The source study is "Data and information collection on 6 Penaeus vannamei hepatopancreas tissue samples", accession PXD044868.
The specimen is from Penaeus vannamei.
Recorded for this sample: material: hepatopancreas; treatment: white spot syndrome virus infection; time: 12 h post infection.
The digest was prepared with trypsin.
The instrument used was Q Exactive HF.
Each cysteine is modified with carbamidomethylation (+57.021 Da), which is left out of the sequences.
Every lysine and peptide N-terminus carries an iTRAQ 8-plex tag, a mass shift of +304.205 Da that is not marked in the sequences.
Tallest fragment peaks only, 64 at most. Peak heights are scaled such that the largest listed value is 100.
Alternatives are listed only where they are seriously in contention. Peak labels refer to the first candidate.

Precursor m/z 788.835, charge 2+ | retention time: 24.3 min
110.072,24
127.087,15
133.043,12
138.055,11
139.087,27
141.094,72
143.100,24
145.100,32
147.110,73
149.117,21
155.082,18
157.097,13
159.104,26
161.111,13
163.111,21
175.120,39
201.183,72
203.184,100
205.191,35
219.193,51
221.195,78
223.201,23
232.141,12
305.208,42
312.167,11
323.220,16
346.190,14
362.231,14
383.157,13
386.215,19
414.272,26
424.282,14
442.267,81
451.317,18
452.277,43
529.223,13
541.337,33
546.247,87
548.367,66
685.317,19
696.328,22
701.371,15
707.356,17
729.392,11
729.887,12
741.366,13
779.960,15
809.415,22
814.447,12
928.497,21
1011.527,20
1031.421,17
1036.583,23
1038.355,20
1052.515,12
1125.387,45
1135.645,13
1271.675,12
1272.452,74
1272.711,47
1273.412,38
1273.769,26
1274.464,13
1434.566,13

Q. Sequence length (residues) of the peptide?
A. The peptide has 11 residues.

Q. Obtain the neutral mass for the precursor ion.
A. 1575.655 Da, found by subtracting 1.00728 from the m/z and multiplying the difference by 2.

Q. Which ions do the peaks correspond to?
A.
- y1 +R, 175.120
- y2 +G, 232.141
- y4 +GP, 386.215
- y5 +C, 546.247
- y9, 1038.355
- y10 +S, 1125.387
- b1 +F, 452.277
- b6, 1031.421
- y3-NH3, 312.167
- y5-NH3, 529.223
- a1, 424.282
- immonium C(cam), 133.043

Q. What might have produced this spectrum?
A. FSGCCDCGPGR
Confidence: almost certain, 99%
Close rivals: -

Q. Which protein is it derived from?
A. Multiple epidermal growth factor-like domains 6 (C7M84_022882, A0A3R7PEM8), residues 1494 to 1504 (not unique: other genes encoding it, 1).

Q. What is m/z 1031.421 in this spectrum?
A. It is b6 at m/z 1031.421: the first 6 residues (FSGCCD), charge 1+.

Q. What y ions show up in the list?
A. y1, y2, y4, y5, y9 and y10.

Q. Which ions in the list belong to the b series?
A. b1 and b6.